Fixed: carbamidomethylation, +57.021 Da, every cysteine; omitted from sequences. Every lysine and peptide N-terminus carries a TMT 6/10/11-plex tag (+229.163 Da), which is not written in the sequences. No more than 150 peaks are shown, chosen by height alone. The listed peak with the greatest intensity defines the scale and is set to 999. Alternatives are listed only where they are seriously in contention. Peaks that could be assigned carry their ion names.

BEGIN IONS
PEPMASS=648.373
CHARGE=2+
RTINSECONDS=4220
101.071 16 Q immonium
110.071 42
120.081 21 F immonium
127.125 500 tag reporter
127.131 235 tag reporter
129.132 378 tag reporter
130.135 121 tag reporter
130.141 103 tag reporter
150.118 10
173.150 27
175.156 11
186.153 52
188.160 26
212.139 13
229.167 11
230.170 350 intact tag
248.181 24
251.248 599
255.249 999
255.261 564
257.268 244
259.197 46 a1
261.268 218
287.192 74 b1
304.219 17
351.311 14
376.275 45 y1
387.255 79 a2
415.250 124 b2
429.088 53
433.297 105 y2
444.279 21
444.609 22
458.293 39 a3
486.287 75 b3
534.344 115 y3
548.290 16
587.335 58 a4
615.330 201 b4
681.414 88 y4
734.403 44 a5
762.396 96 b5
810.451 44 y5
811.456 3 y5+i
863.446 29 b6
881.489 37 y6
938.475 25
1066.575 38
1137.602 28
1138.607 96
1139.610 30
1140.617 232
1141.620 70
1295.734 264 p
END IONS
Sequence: GQAEFTGK
Est. probability: 0.99
Molecular formula: C52[13C]8H96N12[15N]2O17; Monoisotopic mass: 1294.7287 Da; Share of listed intensity explained: 48%; Bonds covered: 7 of 7; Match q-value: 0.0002; Precursor neutral mass: 1294.731 Da; Order taken from the database: none

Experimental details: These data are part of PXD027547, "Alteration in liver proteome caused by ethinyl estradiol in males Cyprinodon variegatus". In terms of species, the sample is from Cyprinodon variegatus. Conditions of this sample: run type: fraction series; material: liver; sex: male; TMT mix: 5 ethinyl estradiol 100 ng/L pools and 5 solvent control (DMSO) pools; time: 7 days exposure. The proteins had been digested by trypsin. Mass spectrometer: LTQ Orbitrap Elite.